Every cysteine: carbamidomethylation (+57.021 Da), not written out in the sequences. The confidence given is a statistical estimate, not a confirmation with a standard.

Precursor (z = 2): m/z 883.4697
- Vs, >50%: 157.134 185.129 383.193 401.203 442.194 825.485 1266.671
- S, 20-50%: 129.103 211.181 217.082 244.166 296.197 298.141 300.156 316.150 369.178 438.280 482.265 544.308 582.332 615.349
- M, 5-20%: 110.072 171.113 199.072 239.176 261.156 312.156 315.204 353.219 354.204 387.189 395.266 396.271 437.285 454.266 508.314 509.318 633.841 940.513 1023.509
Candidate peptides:
#1 AIDTVPTQDPIATQAPK: 0.99
Modified residues: none
Calculated monoisotopic mass: 1764.9258 Da
Error: -0.5 ppm
Share of listed intensity explained: 72%
Cleavages seen: 10 of 16
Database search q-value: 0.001
Protein: NADH dehydrogenase [ubiquinone] 1 alpha subcomplex subunit (nuo13.4, V5ILI8)
Protein's organism: Neurospora crassa
Observed mass: 1764.925 Da
Termini: one end was not made by the enzyme
Fragment ions:
129.103  y1-H2O
157.134  a2
185.129  b2
199.072  DT-H2O internal
217.082  DT internal
244.166  y2
298.141  DTV-H2O internal
300.156  b3
315.204  y3
316.150  DTV internal
383.193  b4-H2O
401.203  b4
442.194  PTQD internal
482.265  b5-H2O
544.308  y5
615.349  y6
633.841  y12 2+
825.485  y8
940.513  y9
1266.671  y12

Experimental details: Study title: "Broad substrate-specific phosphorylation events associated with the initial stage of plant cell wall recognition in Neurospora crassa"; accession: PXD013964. The sample is from Neurospora crassa. The proteins underwent trypsin digestion. The instrument in this experiment was Q Exactive.